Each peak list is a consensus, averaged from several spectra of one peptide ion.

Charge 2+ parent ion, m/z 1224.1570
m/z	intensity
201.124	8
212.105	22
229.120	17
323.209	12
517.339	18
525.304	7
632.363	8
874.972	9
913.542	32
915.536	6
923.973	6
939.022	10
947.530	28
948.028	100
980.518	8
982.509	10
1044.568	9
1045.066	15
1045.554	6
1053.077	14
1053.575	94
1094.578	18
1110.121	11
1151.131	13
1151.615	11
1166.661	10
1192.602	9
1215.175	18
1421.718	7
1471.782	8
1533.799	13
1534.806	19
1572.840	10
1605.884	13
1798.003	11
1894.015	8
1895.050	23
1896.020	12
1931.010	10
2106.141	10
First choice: DLLPN(+0.98)PPKTWEEIPALDKELK
Confidence: high
Elemental formula: C113H179N25O35; Share of listed intensity explained: 58%; Bond coverage: 10 of 20
Annotation:
y4 517.34
y5 632.36
y8 913.54
y16^2 947.53
y18 2106.14
y18^2 1053.58
y19^2 1110.12
y20^2 1166.66
b2 229.12
b12 1421.72
b13 1534.81
b17 1931.01
b19^2 1094.58
b20^2 1151.13
y16-17^2 939.02
y18-18^2 1044.57
y18-17^2 1045.07
a2 201.12
precursor-18^2 1215.18
int(PPK) 323.21
int(PALDK) 525.30
y18-17^2 iso1 1045.55
b20^2 iso1 1151.62

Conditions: Species: Escherichia coli. Note that fragmentation was by HCD.